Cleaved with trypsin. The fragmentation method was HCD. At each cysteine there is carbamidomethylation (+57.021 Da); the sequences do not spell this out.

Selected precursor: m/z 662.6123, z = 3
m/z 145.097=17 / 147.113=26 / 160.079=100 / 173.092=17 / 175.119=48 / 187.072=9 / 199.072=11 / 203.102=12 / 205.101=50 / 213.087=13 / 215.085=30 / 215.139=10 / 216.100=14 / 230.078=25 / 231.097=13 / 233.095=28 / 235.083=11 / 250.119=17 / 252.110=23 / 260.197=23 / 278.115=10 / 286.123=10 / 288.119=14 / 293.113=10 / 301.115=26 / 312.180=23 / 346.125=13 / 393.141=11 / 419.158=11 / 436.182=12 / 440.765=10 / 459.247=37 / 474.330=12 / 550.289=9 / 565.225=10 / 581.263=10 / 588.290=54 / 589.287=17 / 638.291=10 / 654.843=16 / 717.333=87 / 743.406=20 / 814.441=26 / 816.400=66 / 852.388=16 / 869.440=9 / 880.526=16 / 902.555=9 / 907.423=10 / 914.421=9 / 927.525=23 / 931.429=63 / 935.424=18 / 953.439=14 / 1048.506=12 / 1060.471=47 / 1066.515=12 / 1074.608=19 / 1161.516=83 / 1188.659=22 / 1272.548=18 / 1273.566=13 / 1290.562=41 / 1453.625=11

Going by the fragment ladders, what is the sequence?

The precursor, m/z 662.6123 with charge state 3+, has neutral mass 1984.815 Da.

y-ion series, C-terminus onward, starting at 19.018 (water plus a proton):
y1 175.119: +156.101 = R
y2 312.180: +137.061 = H
y3 459.247: +147.067 = F
y4 588.290: +129.043 = E
y5 717.333: +129.043 = E
y6 816.400: +99.067 = V
y7 931.429: +115.029 = D
y8 1060.471: +129.042 = E
y9 1161.516: +101.045 = T
y10 1290.562: +129.046 = E
y11 1453.625: +163.063 = Y
Last y ion to whole peptide (MH+): 532.20 = an unassigned stretch

From the N-terminus, the b series, with one proton (1.007) as its origin:
b2 233.095: +232.088 = a gap consistent with M + T
b? 419.158: +186.063 = a gap consistent with W, or A + D, or E + G

Given the precursor mass, the b ion at 419.158 and the y ion at 1453.625 break bonds that are 114.05 apart: N

Partial sequence: {232.088}{186.063}NYETEDVEEFHR.

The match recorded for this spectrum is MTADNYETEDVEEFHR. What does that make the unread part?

- MT: calculated 232.088, observed 232.088
- AD: calculated 186.064, observed 186.063
Peptide mass: 1984.811 Da (calculated).

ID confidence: confident
Fragment assignments: 175.119 is y1 +R | 312.180 is y2 +H | 459.247 is y3 +F | 588.290 is y4 +E | 717.333 is y5 +E | 816.400 is y6 +V | 931.429 is y7 +D | 1060.471 is y8 +E | 1161.516 is y9 +T | 581.263 is y9++ | 1290.562 is y10 +E | 1453.625 is y11 +Y | 233.095 is b2 +MT | 419.158 is b4 +AD | 1272.548 is y10-H2O | 215.085 is b2-H2O | 286.123 is b3-H2O | 205.101 is a2 | 145.097 is int TA-CO | 173.092 is int TA | 187.072 is int AD | 203.102 is int ET-CO | 213.087 is int ET-H2O | 230.078 is int DN | 231.097 is int ET | 250.119 is int NY-CO | 278.115 is int NY | 288.119 is int TAD | 293.113 is int YE | 301.115 is int ADN | 346.125 is int TED | 393.141 is int DNY